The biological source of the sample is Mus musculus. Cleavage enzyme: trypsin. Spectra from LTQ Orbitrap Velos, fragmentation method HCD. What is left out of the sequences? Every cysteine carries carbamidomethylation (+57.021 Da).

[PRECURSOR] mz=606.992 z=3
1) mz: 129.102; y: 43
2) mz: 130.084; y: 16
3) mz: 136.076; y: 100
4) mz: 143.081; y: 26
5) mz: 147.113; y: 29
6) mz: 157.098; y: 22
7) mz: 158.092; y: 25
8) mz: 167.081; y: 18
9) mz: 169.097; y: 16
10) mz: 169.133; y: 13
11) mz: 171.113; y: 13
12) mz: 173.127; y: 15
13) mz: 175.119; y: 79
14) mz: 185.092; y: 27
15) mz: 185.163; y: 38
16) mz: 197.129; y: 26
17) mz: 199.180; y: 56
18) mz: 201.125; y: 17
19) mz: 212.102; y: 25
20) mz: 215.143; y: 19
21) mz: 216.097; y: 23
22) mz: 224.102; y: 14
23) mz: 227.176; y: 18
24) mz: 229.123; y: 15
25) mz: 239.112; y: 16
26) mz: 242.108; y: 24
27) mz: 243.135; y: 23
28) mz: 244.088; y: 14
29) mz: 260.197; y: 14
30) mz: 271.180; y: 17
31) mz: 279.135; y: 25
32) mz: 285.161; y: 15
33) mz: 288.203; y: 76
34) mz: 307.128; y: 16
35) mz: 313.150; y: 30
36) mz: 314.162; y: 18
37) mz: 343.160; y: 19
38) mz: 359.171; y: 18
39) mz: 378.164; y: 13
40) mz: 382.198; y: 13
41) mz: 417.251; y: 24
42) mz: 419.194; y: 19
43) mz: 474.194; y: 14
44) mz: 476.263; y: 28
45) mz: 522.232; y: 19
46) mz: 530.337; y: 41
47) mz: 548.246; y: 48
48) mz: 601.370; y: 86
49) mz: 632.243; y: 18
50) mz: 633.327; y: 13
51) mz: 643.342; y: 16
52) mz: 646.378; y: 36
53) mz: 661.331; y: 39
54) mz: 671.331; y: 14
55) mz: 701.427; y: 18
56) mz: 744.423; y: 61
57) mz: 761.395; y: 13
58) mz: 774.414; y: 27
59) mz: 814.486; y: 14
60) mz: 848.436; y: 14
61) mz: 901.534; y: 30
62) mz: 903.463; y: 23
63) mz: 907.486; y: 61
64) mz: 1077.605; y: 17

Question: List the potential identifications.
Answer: AAVPSGASTGIYE[Methyl]ALELR 90%

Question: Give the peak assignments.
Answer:
136.076 imm Y
143.081 b2
158.092 y1-NH3
175.119 y1
216.097 int(SGA)
271.180 y2-NH3
288.203 y2
313.150 int(PSGA)
378.164 int(YE[Methyl]A)
417.251 y3
530.337 y4
601.370 y5
744.423 y6
907.486 y7
1077.605 y9

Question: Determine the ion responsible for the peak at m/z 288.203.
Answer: It is y2 at m/z 288.203: the last 2 residues (LR), charge 1+.

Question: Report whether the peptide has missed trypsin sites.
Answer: Zero missed sites.

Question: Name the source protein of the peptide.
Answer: Gamma-enolase (Eno2, P17183), residues 33 to 50; number of other genes with the same peptide: 3.

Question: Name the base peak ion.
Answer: The ion imm Y gives the peak at m/z 136.076; it corresponds to the immonium ion of tyrosine.